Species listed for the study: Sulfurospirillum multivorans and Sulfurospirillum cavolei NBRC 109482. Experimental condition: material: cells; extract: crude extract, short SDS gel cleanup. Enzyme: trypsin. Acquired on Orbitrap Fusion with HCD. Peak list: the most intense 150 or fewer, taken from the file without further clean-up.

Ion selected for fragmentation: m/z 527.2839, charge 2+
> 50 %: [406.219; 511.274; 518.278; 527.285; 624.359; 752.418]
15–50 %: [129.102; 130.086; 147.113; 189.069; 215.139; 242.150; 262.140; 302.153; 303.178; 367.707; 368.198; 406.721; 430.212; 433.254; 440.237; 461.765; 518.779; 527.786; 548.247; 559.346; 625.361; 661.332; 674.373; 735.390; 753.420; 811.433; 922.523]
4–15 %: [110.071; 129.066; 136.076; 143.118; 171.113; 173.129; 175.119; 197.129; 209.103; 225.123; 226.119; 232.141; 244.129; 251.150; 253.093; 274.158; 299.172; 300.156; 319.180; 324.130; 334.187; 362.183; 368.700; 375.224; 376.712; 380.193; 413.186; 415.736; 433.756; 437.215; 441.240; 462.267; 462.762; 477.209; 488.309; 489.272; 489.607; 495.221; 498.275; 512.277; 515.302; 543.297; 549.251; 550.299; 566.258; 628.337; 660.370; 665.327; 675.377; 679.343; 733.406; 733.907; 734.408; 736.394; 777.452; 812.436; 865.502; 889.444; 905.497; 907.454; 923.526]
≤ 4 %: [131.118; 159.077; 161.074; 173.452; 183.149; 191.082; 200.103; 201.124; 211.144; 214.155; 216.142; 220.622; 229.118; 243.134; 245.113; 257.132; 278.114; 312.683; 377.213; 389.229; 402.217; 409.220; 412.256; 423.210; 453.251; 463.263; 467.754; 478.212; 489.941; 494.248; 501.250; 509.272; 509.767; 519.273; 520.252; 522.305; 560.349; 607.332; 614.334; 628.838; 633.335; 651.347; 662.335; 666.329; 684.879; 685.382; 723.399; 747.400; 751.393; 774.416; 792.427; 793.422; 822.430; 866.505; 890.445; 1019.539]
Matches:
- MGIQLAHAGR - high, 99%
Mods: none | Precursor mass error: -1.6 ppm | Intensity explained: 53% | Bond coverage: 9 of 9 | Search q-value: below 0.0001 | Protein: NADPH dehydrogenase (namA, A0AA86DXK0) | Protein positions: 97-106 | Residues whose order the peaks leave open: none
Peak identities: 110.07 imm H | 129.07 int. AG | 143.12 int. GI-CO | 161.07 a2 | 171.11 int. GI | 175.12 y1 | 189.07 b2 | 209.10 int. AH | 214.16 int. IQ-CO | 232.14 y2 | 242.15 int. IQ | 274.16 a3 | 299.17 int. GIQ | 302.15 b3 | 303.18 y3 | 312.68 y6 2+ | 368.20 y7-NH3 2+ | 368.70 y7-NH3 2+ M+1 | 376.71 y7 2+ | 377.21 y7 2+ M+1 | 402.22 a4 | 412.26 int. GIQL | 413.19 b4-NH3 | 423.21 y4-NH3 | 430.21 b4 | 433.25 y8 2+ | 433.76 y8 2+ M+1 | 440.24 y4 | 441.24 y4 M+1 | 453.25 y9-NH3 2+ | 461.77 y9 2+ | 462.27 y9 2+ M+1 | 494.25 y5-NH3 | 511.27 y5 | 512.28 y5 M+1 | 515.30 a5 | 518.28 precursor-H2O 2+ | 518.78 precursor-H2O 2+ M+1 | 527.29 precursor 2+ | 527.79 precursor 2+ M+1 | 543.30 b5 | 607.33 y6-NH3 | 614.33 b6 | 624.36 y6 | 625.36 y6 M+1 | 723.40 a7 | 735.39 y7-NH3 | 736.39 y7-NH3 M+1 | 751.39 b7 | 752.42 y7 | 753.42 y7 M+1 | 822.43 b8 | 865.50 y8 | 866.51 y8 M+1 | 905.50 y9-NH3 | 922.52 y9 | 923.53 y9 M+1
Further peaks fit a co-eluting peptide: EIHDALLDK (2+), giving 147.11 y1 | 243.13 b2 | 262.14 y2 | 375.22 y3 | 380.19 b3 | 488.31 y4 | 495.22 b4 | 559.35 y5 | 566.26 b5 | 674.37 y6 | 679.34 b6 | 792.43 b7 | 811.43 y7 | 907.45 b8